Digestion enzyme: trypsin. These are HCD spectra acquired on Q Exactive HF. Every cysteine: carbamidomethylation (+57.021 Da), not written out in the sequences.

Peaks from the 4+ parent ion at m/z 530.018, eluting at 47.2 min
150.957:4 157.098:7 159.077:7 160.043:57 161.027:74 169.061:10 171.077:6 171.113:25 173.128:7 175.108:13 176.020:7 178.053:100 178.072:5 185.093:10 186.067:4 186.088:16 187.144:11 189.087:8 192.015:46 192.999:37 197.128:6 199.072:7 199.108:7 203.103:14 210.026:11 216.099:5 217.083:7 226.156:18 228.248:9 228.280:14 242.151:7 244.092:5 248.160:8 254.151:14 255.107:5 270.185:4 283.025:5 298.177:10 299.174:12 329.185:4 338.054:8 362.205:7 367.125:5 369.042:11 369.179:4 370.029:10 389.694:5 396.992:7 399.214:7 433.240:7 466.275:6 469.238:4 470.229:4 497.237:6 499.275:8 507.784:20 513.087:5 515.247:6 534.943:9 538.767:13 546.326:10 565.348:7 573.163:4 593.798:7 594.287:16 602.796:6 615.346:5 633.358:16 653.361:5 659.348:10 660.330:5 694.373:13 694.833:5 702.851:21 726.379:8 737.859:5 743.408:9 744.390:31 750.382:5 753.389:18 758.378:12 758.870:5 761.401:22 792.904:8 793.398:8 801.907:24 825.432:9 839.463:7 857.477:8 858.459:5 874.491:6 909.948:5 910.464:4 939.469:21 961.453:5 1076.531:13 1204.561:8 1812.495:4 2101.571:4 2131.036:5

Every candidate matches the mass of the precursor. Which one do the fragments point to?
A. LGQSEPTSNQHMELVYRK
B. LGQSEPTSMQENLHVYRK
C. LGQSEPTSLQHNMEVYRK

Choice C, LGQSEPTSLQHNMEVYRK. Counting the matched b and y ions gives 11 for A, 11 for B and 16 for C.

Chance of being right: 99%
What each peak is:
b2	171.113
b3	299.174
int SLQ	329.185
b4-17	369.179
y3	466.275
b5-18	497.237
b5	515.247
y13^3	534.943
y8^2	538.767
y4	565.348
y9-18^2	593.798
b6-18	594.287
y9^2	602.796
y10^2	659.348
y11^2	702.851
y12-18^2	744.390
y12^2	753.389
y13-18^2	792.904
y13-17^2	793.398
y13^2	801.907
y6	825.432
y15^2	909.948
y7	939.469
y8	1076.531